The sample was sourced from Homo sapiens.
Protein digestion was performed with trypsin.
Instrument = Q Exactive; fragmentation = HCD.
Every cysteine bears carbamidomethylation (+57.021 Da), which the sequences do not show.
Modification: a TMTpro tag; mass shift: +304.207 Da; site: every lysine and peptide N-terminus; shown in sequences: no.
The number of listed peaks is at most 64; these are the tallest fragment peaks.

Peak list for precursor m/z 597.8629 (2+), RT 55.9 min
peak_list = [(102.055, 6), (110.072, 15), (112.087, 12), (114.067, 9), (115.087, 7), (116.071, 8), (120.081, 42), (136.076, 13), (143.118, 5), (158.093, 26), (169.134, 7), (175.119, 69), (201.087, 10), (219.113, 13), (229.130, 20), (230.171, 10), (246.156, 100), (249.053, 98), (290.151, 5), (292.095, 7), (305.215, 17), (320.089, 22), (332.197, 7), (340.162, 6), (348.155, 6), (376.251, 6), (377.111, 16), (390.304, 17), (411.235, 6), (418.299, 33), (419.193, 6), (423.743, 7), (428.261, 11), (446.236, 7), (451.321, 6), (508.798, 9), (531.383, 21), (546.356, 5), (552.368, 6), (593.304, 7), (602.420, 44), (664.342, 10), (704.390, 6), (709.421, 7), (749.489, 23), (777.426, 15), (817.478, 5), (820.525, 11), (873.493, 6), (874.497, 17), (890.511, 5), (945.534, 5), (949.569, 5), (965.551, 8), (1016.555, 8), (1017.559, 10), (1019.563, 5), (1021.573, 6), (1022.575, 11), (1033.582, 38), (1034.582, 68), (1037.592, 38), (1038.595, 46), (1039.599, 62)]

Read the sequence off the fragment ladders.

Precursor at m/z 597.8629 and 2+, hence neutral mass 1193.711 Da.

y ladder, read from the C-terminal end, beginning with water plus a proton (19.018):
y1 175.119: +156.101 = R
y2 246.156: +71.037 = A
y4 446.236: +200.080 = a mass that would fit A + E
y5 593.304: +147.068 = F
y6 664.342: +71.038 = A
y7 777.426: +113.084 = L/I
MH+ exceeds the last y ion by 417.29, corresponding to L/I with the terminal +304.21

From the N-terminus, the b series, with one proton (1.007) as its origin:
b1 418.299: +417.292 = L/I with the terminal +304.21
b2 531.383: +113.084 = L/I
b3 602.420: +71.037 = A
b4 749.489: +147.069 = F
b5 820.525: +71.036 = A
b6 949.569: +129.044 = E
From the final b ion to the full peptide (MH+, water subtracted): 227.14 = a mass that would fit A + R, or L/I + N, or Q + V

The matched peptide reads LLAFAEAR and has a calculated mass of 1193.709 Da. Telling L from I takes more than these masses.

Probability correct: 99%
Fragment matches:
mz,ion
246.156,y2
175.119,y1
602.420,b3
120.081,immonium F
418.299,b1
158.093,y1-NH3
749.489,b4
531.383,b2
229.130,y2-NH3
390.304,a1
305.215,whole tag
777.426,y7
112.087,immonium R-NH3
820.525,b5
664.342,y6
332.197,LAF internal
446.236,y4
593.304,y5
348.155,FAE internal
102.055,immonium E
419.193,AFAE internal
949.569,b6
290.151,AFA internal